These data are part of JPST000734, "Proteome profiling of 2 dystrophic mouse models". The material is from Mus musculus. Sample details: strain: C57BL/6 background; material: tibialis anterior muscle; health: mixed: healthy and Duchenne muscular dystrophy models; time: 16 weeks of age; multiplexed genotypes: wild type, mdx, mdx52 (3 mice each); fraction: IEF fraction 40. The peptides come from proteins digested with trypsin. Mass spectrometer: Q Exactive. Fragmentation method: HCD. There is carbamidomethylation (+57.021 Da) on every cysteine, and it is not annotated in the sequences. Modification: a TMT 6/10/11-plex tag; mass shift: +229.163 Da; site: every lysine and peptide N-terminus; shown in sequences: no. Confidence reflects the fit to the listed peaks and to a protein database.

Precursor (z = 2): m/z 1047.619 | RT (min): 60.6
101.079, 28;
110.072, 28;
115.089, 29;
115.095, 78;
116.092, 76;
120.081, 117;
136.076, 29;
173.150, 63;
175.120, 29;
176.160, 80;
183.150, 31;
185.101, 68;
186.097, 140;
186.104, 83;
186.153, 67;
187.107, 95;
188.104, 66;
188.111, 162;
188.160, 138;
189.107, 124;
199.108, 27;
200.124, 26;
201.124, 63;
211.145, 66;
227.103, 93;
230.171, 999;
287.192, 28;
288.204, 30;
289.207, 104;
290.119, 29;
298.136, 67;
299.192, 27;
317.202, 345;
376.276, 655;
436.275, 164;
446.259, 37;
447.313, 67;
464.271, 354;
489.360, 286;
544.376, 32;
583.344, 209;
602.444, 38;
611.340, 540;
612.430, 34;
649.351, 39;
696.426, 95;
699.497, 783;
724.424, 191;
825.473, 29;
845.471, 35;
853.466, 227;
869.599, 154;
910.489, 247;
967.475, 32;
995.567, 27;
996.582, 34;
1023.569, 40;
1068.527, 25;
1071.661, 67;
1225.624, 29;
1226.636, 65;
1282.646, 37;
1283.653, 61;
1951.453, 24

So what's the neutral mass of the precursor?
A neutral mass of 2093.223 Da follows from (m/z − 1.00728) × 2.

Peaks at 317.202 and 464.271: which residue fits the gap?
The peaks are 147.069 apart, matching phenylalanine (F) with residue mass 147.068.

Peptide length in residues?
The peptide has 15 residues.

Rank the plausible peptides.
SFFIEGISDGIPLLK
Probability: 99%

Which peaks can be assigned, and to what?
* 120.081 = imm F
* 183.150 = int. IP-CO
* 201.124 = int. IS
* 211.145 = int. IP
* 230.171 = intact tag
* 289.207 = a1+
* 317.202 = b1+
* 376.276 = y1+
* 436.275 = a2+
* 446.259 = b2-H2O+
* 464.271 = b2+
* 489.360 = y2+
* 583.344 = a3+
* 602.444 = y3+
* 611.340 = b3+
* 696.426 = a4+
* 699.497 = y4+
* 724.424 = b4+
* 825.473 = a5+
* 853.466 = b5+
* 869.599 = y6+
* 910.489 = b6+
* 1023.569 = b7+
* 1071.661 = y8+
* 1225.624 = b9+
* 1282.646 = b10+

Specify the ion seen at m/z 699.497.
The ion y4+ accounts for m/z 699.497: the last 4 residues (PLLK), charge 1+.